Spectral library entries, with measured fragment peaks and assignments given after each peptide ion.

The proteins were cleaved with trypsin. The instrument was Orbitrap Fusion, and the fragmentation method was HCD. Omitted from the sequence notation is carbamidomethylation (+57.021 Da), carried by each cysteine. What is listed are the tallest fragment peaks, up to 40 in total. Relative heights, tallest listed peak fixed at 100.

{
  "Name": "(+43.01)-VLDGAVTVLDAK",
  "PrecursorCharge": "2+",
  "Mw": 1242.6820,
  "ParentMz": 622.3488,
  "ions": [[120.081, 57], [129.102, 41, "y1-H2O"], [136.076, 50], [143.082, 61, "b1"], [147.113, 26, "y1"], [173.128, 100], [173.391, 29], [175.119, 22], [185.128, 23], [185.165, 44], [195.116, 25], [201.123, 84, "y2-NH3"], [218.149, 26, "y2"], [229.118, 22, "internal LD"], [251.067, 21], [256.165, 31, "b2"], [286.140, 24, "internal LDG"], [333.177, 23, "y3"], [355.195, 19], [428.213, 44, "b4"], [446.261, 36, "y4"], [477.731, 24], [499.248, 23, "b5"], [534.273, 23], [545.332, 24, "y5"], [600.796, 21], [613.287, 32], [613.783, 34], [646.379, 61, "y6"], [745.446, 45, "y7"], [759.494, 23], [789.411, 20], [816.475, 22, "y8"], [872.580, 23], [873.507, 84, "y9"], [982.487, 22], [988.533, 68, "y10"], [1044.672, 45], [1101.610, 43, "y11"], [1102.628, 20]]
}
Probability correct: 0.90